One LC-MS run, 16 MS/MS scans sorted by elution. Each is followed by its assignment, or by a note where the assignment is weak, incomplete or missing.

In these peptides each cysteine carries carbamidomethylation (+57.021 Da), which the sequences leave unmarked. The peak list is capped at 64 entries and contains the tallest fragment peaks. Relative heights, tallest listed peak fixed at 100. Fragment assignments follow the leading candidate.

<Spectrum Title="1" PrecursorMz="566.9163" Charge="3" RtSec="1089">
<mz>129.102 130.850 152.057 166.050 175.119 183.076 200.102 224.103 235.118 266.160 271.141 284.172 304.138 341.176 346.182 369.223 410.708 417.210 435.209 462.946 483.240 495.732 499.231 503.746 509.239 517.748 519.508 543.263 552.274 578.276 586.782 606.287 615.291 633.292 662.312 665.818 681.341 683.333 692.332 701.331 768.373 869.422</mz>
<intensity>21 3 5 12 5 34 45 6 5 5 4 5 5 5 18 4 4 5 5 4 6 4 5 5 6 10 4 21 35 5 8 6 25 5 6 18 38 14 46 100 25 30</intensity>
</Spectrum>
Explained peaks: 175.119 y(1) +R, 346.182 y(4) +GGG, 483.240 y(5) +H, 681.341 y(7) +PT, 341.176 y(7)^2, 768.373 y(8) +S, 869.422 y(9) +T, 435.209 y(9)^2, 503.746 y(10)^2 +H, 552.274 y(11)^2 +P, 200.102 b(2) +AQ, 271.141 b(3) +A, 543.263 y(11)-18^2, 586.782 y(12)-98^2, 615.291 y(13)-98^2, 665.818 y(14)-98^2, 701.331 y(15)-98^2, 183.076 b(2)-17, 509.239 b(11)-98^2, 235.118 internal-PH
Best match: AQATGS[Phospho]PHTSPTHGGGR
Est. probability: 99%
Other contenders: -
Protein match: Dystrobrevin beta (DTNB, O60941)

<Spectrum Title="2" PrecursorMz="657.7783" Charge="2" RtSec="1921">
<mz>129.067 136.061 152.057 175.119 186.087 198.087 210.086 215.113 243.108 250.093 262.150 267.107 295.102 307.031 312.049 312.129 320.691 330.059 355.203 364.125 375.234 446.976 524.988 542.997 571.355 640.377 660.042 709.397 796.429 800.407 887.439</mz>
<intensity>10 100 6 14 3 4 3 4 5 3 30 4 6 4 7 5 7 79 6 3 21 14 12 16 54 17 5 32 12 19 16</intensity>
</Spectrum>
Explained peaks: 175.119 y(1) +R, 262.150 y(2) +S, 375.234 y(3) +L, 571.355 y(5) +PV, 129.067 b(2) +AG, 186.087 b(3) +G, 243.108 b(4) +G, 640.377 y(6)-98, 320.691 y(6)-98^2, 800.407 y(7)-98, 887.439 y(8)-98, 312.129 b(5)-18, 215.113 a(4), 364.125 internal-S[Phospho]PV
Best match: AGGGSSCS[Phospho]PVLSR
Est. probability: 99%
Other contenders: -
Protein match: Huntingtin (HTT, P42858)

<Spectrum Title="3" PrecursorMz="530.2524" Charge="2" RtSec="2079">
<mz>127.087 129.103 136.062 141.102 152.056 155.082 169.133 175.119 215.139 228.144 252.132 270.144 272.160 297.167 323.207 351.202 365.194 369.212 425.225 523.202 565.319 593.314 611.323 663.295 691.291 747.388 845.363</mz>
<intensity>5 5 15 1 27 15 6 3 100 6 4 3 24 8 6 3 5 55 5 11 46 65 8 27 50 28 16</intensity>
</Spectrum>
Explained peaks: 215.139 y(2) +PV, 272.160 y(3) +G, 369.212 y(4) +P, 228.144 b(2) +RA, 523.202 b(5) +S[Phospho]AG, 691.291 b(7) +PA, 845.363 b(9) +PG, 351.202 y(4)-18, 297.167 b(3)-98, 425.225 b(5)-98, 593.314 b(7)-98, 747.388 b(9)-98, 663.295 a(7), 127.087 internal-GP-28, 155.082 internal-GP, 252.132 internal-PGP
Best match: RAS[Phospho]AGPAPGPV
Est. probability: 99%
Other contenders: -
Protein match: TBC1 domain family member 10B (TBC1D10B, Q4KMP7)

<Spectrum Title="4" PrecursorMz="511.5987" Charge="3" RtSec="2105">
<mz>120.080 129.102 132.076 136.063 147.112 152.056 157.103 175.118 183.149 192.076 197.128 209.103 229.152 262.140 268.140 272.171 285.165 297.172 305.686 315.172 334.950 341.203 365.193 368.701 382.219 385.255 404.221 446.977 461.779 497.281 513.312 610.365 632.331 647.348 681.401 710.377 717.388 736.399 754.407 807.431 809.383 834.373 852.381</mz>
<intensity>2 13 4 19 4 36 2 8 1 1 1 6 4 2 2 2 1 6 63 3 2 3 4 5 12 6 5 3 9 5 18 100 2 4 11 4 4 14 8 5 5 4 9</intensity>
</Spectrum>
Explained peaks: 229.152 y(2) +PI, 385.255 y(3) +R, 513.312 y(4) +Q, 610.365 y(5) +P, 305.686 y(5)^2, 681.401 y(6) +A, 341.203 y(6)^2, 852.381 b(8), 297.172 y(5)-17^2, 754.407 b(8)-98, 834.373 b(8)-18, 285.165 internal-QR, 382.219 internal-PQR
Best match: KPLTSS[Phospho]SAAPQRPI
Est. probability: 40%
Other contenders: KPLTS[Phospho]SSAAPQRPI (25%); KPLTSSS[Phospho]AAPQRPI (15%); KPLT[Phospho]SSSAAPQRPI (10%)
These differ only in where the modification sits.
Protein match: Microtubule-associated protein RP/EB family member 1 (MAPRE1, Q15691)

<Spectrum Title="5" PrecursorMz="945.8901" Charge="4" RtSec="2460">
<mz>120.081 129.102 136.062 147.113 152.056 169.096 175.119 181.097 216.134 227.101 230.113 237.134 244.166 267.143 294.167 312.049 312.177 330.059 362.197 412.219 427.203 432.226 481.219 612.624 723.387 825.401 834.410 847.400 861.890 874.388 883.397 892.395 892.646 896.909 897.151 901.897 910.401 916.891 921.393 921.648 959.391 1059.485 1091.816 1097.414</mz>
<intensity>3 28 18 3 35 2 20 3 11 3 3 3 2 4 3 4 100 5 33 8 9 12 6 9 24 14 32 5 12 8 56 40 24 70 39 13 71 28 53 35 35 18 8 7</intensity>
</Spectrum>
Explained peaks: 175.119 y(1) +R, 312.177 y(2) +H, 427.203 y(3) +D, 723.387 y(6) +PAK, 362.197 y(6)^2, 481.219 y(8)^2 +GT[Phospho], 959.391 y(17)^2, 216.134 b(2) +KS, 294.167 y(2)-18, 910.401 y(17)-98^2, 432.226 b(4)-98, 883.397 b(17)-98^2, 921.393 p-98^4, 169.096 internal-PA, 227.101 internal-PE, 412.219 internal-PAKD, 120.081 immonium F, 921.648 p-98^4 iso1
Best match: KSS[Phospho]FNVSDVARPEAAGS[Phospho]PPEEGGCTEGT[Phospho]PAKDHR
Est. probability: 40%
Other contenders: KSSFNVS[Phospho]DVARPEAAGS[Phospho]PPEEGGCTEGT[Phospho]PAKDHR (35%); KSS[Phospho]FNVSDVARPEAAGS[Phospho]PPEEGGCT[Phospho]EGTPAKDHR (5%)
These differ only in where the modification sits.

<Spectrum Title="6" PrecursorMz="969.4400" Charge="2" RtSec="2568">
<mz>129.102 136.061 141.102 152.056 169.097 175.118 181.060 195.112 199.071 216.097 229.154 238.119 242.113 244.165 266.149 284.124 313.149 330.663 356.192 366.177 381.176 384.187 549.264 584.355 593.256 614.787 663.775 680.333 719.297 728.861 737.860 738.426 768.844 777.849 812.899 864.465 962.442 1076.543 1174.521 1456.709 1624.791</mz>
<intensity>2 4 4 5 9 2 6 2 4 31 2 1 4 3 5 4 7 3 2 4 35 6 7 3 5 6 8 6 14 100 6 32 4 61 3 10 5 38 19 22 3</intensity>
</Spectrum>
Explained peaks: 229.154 y(2) +PI, 584.355 y(6), 738.426 y(8) +PG, 962.442 y(10) +GS[Phospho], 1174.521 y(12) +PD, 777.849 y(16)^2, 216.097 b(2) +SQ, 313.149 b(3) +P, 384.187 b(4) +A, 864.465 y(10)-98, 1076.543 y(12)-98, 680.333 y(15)-98^2, 1456.709 y(16)-98, 728.861 y(16)-98^2, 768.844 y(16)-18^2, 1624.791 y(18)-98, 812.899 y(18)-98^2, 199.071 b(2)-17, 366.177 b(4)-18, 356.192 a(4), 141.102 internal-PA-28, 169.097 internal-PA, 195.112 internal-PP, 266.149 internal-PAP, 284.124 internal-PAD, 381.176 internal-PPAD, 549.264 internal-PAPPAD, 593.256 internal-PPADPD
Best match: SQPAPPADPDGS[Phospho]PGGAARPI
Est. probability: 90%
Other contenders: -
Protein match: Protein lyl-1 (LYL1, P12980)

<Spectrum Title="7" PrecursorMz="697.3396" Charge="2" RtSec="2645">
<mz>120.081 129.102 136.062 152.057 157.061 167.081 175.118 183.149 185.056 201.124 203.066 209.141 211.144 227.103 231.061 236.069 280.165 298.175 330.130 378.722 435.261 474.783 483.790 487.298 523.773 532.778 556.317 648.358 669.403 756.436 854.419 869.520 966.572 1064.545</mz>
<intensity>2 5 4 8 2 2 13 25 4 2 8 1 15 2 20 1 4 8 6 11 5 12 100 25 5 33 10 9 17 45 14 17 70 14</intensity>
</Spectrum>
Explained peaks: 175.118 y(1) +R, 487.298 y(4) +PSK, 854.419 y(7) +SLS[Phospho], 1064.545 y(9) +PL, 532.778 y(9)^2, 231.061 b(2) +DD, 330.130 b(3) +V, 556.317 y(5)-98, 669.403 y(6)-98, 756.436 y(7)-98, 378.722 y(7)-98^2, 869.520 y(8)-98, 435.261 y(8)-98^2, 966.572 y(9)-98, 483.790 y(9)-98^2, 523.773 y(9)-18^2, 203.066 a(2), 648.358 p-98^2, 183.149 internal-PL-28, 201.124 internal-LS, 211.144 internal-PL, 280.165 internal-PLS-18, 298.175 internal-PLS
Best match: DDVPLSLS[Phospho]PSKR
Est. probability: 99%
Other contenders: -
Protein match: Leucine-rich repeat and WD repeat-containing protein 1 (LRWD1, Q9UFC0)

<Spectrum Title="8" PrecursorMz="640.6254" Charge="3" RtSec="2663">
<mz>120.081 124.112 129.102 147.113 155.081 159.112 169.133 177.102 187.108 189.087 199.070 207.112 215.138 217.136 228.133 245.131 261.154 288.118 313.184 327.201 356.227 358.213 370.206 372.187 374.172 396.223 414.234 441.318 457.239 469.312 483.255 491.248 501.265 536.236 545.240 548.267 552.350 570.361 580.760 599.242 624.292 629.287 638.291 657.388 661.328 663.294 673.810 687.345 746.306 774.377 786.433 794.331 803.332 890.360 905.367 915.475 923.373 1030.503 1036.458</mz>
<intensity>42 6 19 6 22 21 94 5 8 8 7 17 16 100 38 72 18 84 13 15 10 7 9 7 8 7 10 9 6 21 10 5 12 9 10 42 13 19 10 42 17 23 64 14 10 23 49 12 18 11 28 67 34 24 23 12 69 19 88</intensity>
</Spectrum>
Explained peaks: 147.113 y(1) +K, 599.242 y(5), 746.306 y(6) +F, 803.332 y(7) +G, 890.360 y(8) +S, 356.227 b(4), 469.312 b(5) +L, 570.361 b(6) +T, 657.388 b(7) +S, 786.433 b(8) +E, 915.475 b(9) +E, 1030.503 b(10) +D, 129.102 y(1)-18, 313.184 y(3)-98, 414.234 y(4)-98, 501.265 y(5)-98, 1036.458 y(10)-98, 552.350 b(6)-18, 441.318 a(5), 228.133 internal-GGL, 120.081 immonium F
Best match: KGGLLTSEEDSGFSTS[Phospho]PK
Est. probability: 98%
Other contenders: -
Protein match: Zinc finger protein 148 (ZNF148, Q9UQR1)

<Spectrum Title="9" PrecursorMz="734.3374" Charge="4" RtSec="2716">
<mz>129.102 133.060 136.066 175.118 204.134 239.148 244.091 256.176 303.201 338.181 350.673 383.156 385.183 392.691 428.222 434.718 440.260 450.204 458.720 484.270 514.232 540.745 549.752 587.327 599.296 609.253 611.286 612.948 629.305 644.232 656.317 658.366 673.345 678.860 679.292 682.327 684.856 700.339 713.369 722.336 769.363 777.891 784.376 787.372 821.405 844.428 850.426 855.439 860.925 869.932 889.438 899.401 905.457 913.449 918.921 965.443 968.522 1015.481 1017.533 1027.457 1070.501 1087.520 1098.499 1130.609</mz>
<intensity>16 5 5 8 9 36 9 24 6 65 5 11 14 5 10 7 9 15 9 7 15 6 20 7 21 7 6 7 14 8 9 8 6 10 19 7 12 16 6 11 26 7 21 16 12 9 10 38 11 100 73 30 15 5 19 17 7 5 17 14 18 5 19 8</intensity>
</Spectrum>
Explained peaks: 175.118 y(1) +R, 338.181 y(2) +Y, 889.438 y(7), 1017.533 y(8) +K, 1130.609 y(9) +L, 678.860 y(11)^2 +PE, 918.921 y(15)^2, 612.948 y(15)^3, 256.176 b(2) +VR, 484.270 b(4) +PM, 599.296 b(5) +D, 656.317 b(6) +G, 784.376 b(7) +Q, 392.691 b(7)^2, 899.401 b(8) +D, 450.204 b(8)^2, 1027.457 b(9) +Q, 514.232 b(9)^2, 1098.499 b(10) +A, 549.752 b(10)^2, 713.369 y(12)-98^2, 777.891 y(13)-98^2, 821.405 y(14)-98^2, 869.932 y(15)-98^2, 905.457 y(16)-98^2, 239.148 b(2)-17, 540.745 b(10)-18^2, 1070.501 a(10), 244.091 internal-QD, 644.232 internal-PMDGQD
Best match: VRPMDGQDQAPSES[Phospho]PELKPLPEDYR
Est. probability: 99%
Other contenders: -
Protein match: AF4/FMR2 family member 1 (AFF1, P51825)

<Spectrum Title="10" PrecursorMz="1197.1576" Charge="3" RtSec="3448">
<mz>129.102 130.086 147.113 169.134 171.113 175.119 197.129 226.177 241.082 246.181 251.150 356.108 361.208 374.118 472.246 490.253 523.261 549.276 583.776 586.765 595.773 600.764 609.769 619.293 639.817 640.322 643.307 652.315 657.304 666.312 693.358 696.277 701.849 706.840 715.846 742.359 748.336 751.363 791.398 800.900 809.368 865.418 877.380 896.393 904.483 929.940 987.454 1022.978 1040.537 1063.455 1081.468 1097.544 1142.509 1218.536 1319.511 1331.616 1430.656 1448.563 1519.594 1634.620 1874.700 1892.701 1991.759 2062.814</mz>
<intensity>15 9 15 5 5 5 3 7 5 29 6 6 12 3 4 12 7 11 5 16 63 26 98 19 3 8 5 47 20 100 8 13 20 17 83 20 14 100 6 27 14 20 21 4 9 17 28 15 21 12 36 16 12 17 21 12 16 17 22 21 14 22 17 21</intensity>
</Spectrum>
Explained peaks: 147.113 y(1) +K, 929.940 y(17)^2, 987.454 y(18)^2 +D, 696.277 b(12)^2, 1448.563 b(13) +G, 129.102 y(1)-18, 130.086 y(1)-17, 751.363 b(6)-18
Best match: QYPKHDDDMSSSGS[Phospho]DTDQGCSDSPNVLHTSIK picked at isotope +1
Est. probability: 30%
Other contenders: -

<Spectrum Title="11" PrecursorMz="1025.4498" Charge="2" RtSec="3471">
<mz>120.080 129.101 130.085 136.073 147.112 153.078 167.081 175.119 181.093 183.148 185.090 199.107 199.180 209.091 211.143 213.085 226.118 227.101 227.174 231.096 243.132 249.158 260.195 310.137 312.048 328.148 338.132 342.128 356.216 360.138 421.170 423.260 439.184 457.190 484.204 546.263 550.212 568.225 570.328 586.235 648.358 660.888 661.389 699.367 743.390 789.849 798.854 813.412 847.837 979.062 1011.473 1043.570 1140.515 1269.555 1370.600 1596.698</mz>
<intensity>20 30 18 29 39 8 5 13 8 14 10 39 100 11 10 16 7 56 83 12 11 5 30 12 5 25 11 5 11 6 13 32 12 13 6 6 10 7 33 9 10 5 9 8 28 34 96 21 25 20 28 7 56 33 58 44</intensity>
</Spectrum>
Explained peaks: 147.112 y(1) +K, 260.195 y(2) +I, 423.260 y(3) +Y, 570.328 y(4) +F, 699.367 y(5) +E, 813.412 y(6) +N, 847.837 y(13)^2, 227.174 b(2) +IL, 356.216 b(3) +E, 129.101 y(1)-18, 130.085 y(1)-17, 1011.473 y(8)-98, 1140.515 y(9)-98, 1269.555 y(10)-98, 1370.600 y(11)-98, 1596.698 y(13)-98, 798.854 y(13)-98^2, 199.180 a(2), 199.107 internal-EP-28, 209.091 internal-EP-18, 213.085 internal-ET-18, 227.101 internal-EP, 231.096 internal-ET, 243.132 internal-LE, 310.137 internal-PET-18, 328.148 internal-PET, 342.128 internal-ETE-18, 360.138 internal-ETE, 457.190 internal-EPET, 586.235 internal-PETEE, 120.080 immonium F, 136.073 immonium Y
Best match: ILEPETEES[Phospho]ENEFYIK
Est. probability: 99%
Other contenders: -
Protein match: Mis18-binding protein 1 (MIS18BP1, Q6P0N0)

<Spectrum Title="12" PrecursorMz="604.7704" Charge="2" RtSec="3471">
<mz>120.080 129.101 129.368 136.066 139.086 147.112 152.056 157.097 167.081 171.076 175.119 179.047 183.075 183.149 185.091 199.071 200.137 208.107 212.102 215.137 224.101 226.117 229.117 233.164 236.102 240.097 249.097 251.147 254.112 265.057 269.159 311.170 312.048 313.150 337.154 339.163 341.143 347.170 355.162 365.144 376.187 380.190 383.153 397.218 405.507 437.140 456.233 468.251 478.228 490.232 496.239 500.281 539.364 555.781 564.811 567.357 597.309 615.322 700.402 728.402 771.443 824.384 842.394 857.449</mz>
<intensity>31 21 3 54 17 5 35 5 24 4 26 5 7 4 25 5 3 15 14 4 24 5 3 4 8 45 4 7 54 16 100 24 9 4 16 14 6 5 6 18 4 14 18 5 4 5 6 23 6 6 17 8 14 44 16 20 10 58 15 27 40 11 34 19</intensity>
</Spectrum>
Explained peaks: 269.159 y(2) +HI, 397.218 y(3) +Q, 468.251 y(4) +A, 615.322 y(5) +F, 728.402 y(6) +L, 857.449 y(7) +E, 265.057 b(2) +S[Phospho]P, 251.147 y(2)-18, 380.190 y(3)-17, 167.081 b(2)-98, 254.112 b(3)-98, 383.153 b(4)-98, 496.239 b(5)-98, 842.394 b(8)-98, 490.232 b(9)-98^2, 555.781 p-98^2, 157.097 internal-PS-28, 185.091 internal-PS, 347.170 internal-FAQ, 120.080 immonium F
Best match: S[Phospho]PSELFAQHI
Est. probability: 90%
Other contenders: SPS[Phospho]ELFAQHI (5%)
These differ only in where the modification sits.
Protein match: Thyroid hormone receptor-associated protein 3 (THRAP3, Q9Y2W1)

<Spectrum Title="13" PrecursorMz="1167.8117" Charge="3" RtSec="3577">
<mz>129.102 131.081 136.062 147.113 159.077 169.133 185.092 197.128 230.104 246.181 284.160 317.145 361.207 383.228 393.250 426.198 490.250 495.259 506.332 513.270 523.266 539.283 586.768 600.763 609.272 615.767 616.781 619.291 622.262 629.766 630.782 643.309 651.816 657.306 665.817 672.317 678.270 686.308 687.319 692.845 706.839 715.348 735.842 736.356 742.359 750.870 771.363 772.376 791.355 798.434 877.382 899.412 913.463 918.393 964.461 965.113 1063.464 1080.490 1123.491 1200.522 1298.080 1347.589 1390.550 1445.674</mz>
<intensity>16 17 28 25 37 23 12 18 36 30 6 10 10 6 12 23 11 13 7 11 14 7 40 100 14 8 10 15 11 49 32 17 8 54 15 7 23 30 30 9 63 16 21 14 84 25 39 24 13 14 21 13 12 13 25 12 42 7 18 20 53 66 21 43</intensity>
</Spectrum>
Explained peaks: 147.113 y(1) +K, 246.181 y(2) +V, 393.250 y(3) +F, 197.128 y(3)^2, 506.332 y(4) +I, 798.434 y(6) +YE, 913.463 y(7) +D, 159.077 b(2) +SA, 317.145 b(4) +AS, 513.270 b(6) +PV, 129.102 y(1)-18, 495.259 b(6)-18, 131.081 a(2), 284.160 internal-SPV, 383.228 internal-SPVV
Best match: SAASPVVS[Phospho]S[Phospho]MPERASES[Phospho]SSEEKDDYEIFVK
Est. probability: 5%
Other contenders: SAASPVVS[Phospho]S[Phospho]MPERASESSS[Phospho]EEKDDYEIFVK (5%); SAASPVVS[Phospho]S[Phospho]MPERAS[Phospho]ESSSEEKDDYEIFVK (5%); SAASPVVS[Phospho]S[Phospho]MPERASESS[Phospho]SEEKDDYEIFVK (5%)
These differ only in where the modification sits.

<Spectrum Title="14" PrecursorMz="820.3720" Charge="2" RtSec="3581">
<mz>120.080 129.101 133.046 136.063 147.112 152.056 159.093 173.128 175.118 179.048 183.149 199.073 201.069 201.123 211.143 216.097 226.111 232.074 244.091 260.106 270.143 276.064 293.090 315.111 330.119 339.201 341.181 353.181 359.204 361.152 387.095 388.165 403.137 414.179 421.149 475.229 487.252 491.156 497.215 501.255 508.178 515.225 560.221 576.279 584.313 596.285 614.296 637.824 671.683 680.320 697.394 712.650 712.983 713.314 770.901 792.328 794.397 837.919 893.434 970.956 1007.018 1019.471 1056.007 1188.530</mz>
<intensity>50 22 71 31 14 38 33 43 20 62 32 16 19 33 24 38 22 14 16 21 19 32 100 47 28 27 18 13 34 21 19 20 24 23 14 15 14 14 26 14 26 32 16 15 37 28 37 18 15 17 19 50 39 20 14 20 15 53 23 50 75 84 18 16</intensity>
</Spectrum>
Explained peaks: 179.048 y(1) +C, 293.090 y(2) +N, 421.149 y(3) +Q, 508.178 y(4) +S, 201.123 b(2) +SL, 361.152 b(3) +C, 1019.471 b(9), 276.064 y(2)-17, 403.137 y(3)-18, 491.156 y(4)-17, 414.179 b(4)-18, 515.225 b(5)-18, 614.296 b(6)-18, 173.128 a(2), 388.165 internal-MQQ
Best match: SLCATVMQQLSQNC
Est. probability: 90%
Other contenders: -
Protein match: Replication factor C subunit 4 (RFC4, P35249)

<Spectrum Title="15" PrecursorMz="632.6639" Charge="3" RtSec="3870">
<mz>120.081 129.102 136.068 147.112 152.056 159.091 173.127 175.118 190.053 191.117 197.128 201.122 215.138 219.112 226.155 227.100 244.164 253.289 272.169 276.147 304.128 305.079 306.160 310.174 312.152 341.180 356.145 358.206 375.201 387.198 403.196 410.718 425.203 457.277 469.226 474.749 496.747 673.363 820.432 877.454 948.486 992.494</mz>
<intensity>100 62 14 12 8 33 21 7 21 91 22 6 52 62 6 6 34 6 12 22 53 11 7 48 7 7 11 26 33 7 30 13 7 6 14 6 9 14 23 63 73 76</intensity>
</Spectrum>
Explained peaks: 147.112 y(1) +K, 244.164 y(2) +P, 820.432 y(8), 410.718 y(8)^2, 306.160 b(6)^2, 948.486 b(9) +IHS, 474.749 b(9)^2, 129.102 y(1)-18, 226.155 y(2)-18
Best match: LHSSVSIHSQPSGHTPPK
Est. probability: 65%
Other contenders: -

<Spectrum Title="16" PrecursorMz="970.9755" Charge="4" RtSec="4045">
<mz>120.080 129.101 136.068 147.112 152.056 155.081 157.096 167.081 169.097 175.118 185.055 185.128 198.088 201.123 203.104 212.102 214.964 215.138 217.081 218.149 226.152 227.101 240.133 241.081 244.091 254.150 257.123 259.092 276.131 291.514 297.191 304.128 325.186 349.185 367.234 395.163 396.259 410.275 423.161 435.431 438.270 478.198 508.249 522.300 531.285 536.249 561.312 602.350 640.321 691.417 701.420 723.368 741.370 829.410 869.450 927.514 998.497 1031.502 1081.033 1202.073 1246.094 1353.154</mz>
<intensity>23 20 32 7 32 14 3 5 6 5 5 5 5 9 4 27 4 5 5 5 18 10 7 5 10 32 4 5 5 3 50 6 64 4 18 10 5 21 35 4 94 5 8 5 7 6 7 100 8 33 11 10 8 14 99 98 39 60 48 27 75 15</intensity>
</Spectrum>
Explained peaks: 147.112 y(1) +K, 218.149 y(2) +A, 602.350 y(6), 701.420 y(7) +V, 927.514 y(9) +PE, 829.410 y(15)^2, 1031.502 y(18)^2 +FQE, 1081.033 y(19)^2 +V, 1246.094 y(22)^2 +SNE, 1353.154 y(24)^2 +TL, 423.161 b(4), 536.249 b(5) +L, 129.101 y(1)-18, 201.123 y(2)-17, 212.102 b(3)-98, 325.186 b(4)-98, 438.270 b(5)-98, 691.417 b(8)-98, 508.249 a(5), 155.081 internal-PG, 157.096 internal-GV, 185.128 internal-AI, 215.138 internal-TL, 217.081 internal-SE, 227.101 internal-PE, 241.081 internal-EE-18, 244.091 internal-NE, 254.150 internal-PGV, 259.092 internal-EE, 276.131 internal-FQ, 367.234 internal-LPGV, 120.080 immonium F
Best match: AS[Phospho]AILPGVLGSETLSNEVFQESEEEKQPEVPSSLAK picked at isotope +1
Est. probability: 90%
Other contenders: -
Protein match: Protein Niban 1 (NIBAN1, Q9BZQ8)

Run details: The sample was taken from Homo sapiens. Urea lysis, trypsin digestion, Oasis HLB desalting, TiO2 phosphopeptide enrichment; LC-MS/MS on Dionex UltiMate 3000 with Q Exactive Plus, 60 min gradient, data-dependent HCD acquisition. The sample: material: cancer cell line. Digestion protease: trypsin. MS instrument: Q Exactive Plus.